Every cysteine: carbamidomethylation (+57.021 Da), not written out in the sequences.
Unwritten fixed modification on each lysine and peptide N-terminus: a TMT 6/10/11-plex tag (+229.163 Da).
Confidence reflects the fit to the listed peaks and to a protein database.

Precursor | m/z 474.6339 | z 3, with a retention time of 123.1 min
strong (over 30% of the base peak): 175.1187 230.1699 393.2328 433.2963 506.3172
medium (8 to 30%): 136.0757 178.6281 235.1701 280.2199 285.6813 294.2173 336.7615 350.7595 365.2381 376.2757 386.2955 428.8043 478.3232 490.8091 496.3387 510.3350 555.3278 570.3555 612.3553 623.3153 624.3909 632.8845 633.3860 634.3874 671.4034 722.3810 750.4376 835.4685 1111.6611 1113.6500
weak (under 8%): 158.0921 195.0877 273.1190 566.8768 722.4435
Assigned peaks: 175.1187 (y1 +R), 623.3153 (y5), 722.3810 (y6 +V), 835.4685 (y7 +L), 294.2173 (b1++ +K), 350.7595 (b2++ +L), 428.8043 (b4++ +VG), 510.3350 (b5++ +Y), 566.8768 (b6++ +L), 624.3909 (b7++ +D), 158.0921 (y1-NH3), 273.1190 (y2-NH3), 136.0757 (imm Y), 230.1699 (cleaved tag)
Sequences that fit:
#1 KLVGYLDR (confident, 99%)
Precursor mass error: -0.6 ppm
Intensity explained: 30%
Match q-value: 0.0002
Protein: Prosaposin (PSAP, P07602)
Residues: 414-421
Organism: Homo sapiens
Residues the ladder does not order: none

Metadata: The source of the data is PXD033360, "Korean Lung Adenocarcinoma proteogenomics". Species sampled: Homo sapiens. Recorded for this sample: material: lung tissue; clinical group: never-smoker lung adenocarcinoma without EGFR or ALK alteration; extract: tryptic peptides, high-pH reversed-phase fraction, global proteome; fraction: 1. The protease used was trypsin. Fragmentation was carried out by HCD, with Q Exactive as the instrument.